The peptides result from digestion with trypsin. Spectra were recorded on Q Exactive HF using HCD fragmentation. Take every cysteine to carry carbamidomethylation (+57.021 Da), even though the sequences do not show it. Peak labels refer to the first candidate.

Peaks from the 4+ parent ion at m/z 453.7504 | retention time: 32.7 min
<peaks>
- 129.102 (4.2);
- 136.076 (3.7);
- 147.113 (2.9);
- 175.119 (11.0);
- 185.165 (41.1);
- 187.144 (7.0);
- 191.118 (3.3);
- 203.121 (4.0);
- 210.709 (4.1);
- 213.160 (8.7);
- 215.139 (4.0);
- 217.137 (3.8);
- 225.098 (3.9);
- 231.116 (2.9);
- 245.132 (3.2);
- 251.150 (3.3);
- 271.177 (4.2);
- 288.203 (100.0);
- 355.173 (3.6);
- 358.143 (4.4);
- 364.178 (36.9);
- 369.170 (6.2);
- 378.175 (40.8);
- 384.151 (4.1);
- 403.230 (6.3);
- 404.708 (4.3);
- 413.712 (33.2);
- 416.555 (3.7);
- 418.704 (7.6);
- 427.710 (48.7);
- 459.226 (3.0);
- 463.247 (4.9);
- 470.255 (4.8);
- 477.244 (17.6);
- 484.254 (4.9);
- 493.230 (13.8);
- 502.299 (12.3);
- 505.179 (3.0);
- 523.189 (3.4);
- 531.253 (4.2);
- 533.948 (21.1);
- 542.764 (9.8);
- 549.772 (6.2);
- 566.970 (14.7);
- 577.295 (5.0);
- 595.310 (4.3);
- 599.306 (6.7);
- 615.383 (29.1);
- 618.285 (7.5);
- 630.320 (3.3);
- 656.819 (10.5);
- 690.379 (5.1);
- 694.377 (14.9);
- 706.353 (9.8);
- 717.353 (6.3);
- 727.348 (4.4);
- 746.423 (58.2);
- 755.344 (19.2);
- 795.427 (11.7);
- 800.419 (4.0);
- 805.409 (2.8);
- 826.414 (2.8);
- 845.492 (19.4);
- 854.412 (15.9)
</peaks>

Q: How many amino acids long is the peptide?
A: Residue count: 16.

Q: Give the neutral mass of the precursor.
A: 1810.972 Da = 4 × (m/z − 1.00728).

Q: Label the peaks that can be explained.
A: 175.119 = y1 +R, 288.203 = y2 +L, 403.230 = y3 +D, 502.299 = y4 +V, 615.383 = y5 +L, 746.423 = y6 +M, 845.492 = y7 +V, 800.419 = y14^2, 533.948 = y14^3, 566.970 = y15^3 +V, 213.160 = b2 +IV, 484.254 = b9^2, 599.306 = b11^2 +VM, 271.177 = y2-NH3, 185.165 = a2, 203.121 = int(VM-CO), 217.137 = int(ML-CO), 225.098 = int(SH), 231.116 = int(VM), 245.132 = int(ML), 459.226 = int(MLVD)

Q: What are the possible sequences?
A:
1. IVSGRTESHVMLVDLR (0.99)